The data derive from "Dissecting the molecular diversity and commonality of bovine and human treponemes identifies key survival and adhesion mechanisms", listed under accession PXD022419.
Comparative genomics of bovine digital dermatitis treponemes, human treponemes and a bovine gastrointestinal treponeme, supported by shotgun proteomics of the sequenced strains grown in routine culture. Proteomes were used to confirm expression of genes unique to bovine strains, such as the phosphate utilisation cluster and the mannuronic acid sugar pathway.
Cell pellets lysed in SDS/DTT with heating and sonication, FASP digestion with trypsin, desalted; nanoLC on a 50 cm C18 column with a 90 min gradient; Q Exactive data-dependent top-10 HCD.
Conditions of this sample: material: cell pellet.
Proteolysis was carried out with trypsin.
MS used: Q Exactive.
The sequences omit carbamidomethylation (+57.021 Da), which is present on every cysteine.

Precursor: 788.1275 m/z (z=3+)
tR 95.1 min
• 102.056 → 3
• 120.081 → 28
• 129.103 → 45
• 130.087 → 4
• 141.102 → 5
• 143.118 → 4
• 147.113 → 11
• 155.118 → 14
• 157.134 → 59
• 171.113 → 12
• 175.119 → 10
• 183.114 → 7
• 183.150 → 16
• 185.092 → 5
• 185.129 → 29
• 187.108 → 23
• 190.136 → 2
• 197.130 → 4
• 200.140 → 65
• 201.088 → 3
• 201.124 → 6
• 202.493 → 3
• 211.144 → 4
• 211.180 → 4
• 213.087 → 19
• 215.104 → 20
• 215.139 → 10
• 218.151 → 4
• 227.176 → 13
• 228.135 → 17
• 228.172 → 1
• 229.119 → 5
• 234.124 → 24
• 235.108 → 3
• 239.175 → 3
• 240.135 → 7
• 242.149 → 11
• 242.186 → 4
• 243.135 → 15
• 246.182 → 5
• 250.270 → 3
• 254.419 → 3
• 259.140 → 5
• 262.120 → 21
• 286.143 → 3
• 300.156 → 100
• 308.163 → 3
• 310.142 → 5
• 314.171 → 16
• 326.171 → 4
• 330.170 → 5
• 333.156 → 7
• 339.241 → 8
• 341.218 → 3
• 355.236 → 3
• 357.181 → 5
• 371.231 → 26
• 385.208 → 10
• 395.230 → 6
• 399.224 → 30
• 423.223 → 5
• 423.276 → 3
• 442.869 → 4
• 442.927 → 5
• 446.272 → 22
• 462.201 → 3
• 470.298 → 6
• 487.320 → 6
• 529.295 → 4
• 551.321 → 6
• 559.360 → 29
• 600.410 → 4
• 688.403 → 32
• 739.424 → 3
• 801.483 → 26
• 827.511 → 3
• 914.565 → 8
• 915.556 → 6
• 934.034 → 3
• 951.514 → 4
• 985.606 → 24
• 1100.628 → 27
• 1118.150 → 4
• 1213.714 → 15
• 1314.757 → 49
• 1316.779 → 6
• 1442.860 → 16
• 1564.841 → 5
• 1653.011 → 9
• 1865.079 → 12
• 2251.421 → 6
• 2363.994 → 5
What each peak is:
| m/z | ion |
|---|---|
| 175.119 | y1+ +R |
| 446.272 | y4+ +GIT |
| 559.360 | y5+ +L |
| 688.403 | y6+ +E |
| 801.483 | y7+ +I |
| 914.565 | y8+ +L |
| 985.606 | y9+ +A |
| 1100.628 | y10+ +D |
| 1213.714 | y11+ +L |
| 1314.757 | y12+ +T |
| 1442.860 | y13+ +K |
| 1653.011 | y15+ +PL |
| 1865.079 | y17+ +PD |
| 185.129 | b2+ +AI |
| 300.156 | b3+ +D |
| 399.224 | b4+ +V |
| 259.140 | y2-NH3+ |
| 157.134 | a2+ |
| 371.231 | a4+ |
| 143.118 | internal-LG-CO |
| 171.113 | internal-LG |
| 183.150 | internal-PL-CO |
| 185.092 | internal-PD-CO |
| 187.108 | internal-DV-CO |
| 197.130 | internal-VP |
| 201.124 | internal-ID-CO |
| 211.144 | internal-PL |
| 213.087 | internal-PD |
| 215.104 | internal-DV |
| 215.139 | internal-TL |
| 227.176 | internal-LI |
| 229.119 | internal-ID |
| 242.186 | internal-LK |
| 243.135 | internal-IE |
| 310.142 | internal-PDP |
| 314.171 | internal-DVV |
| 326.171 | internal-DPL |
| 339.241 | internal-PLK |
| 423.223 | internal-PDPL |
| 551.321 | internal-PDPLK |
| 102.056 | E immonium |
Proposed sequence: AIDVVPDPLKTLDALIELGITR
How sure: near certain
PTMs: none | Mass error: +3.7 ppm | Cleavages seen: 16 of 21 | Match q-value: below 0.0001 | Order not fixed by the main ion series: A1-I2, P6-D7, P8-L9, G19-T21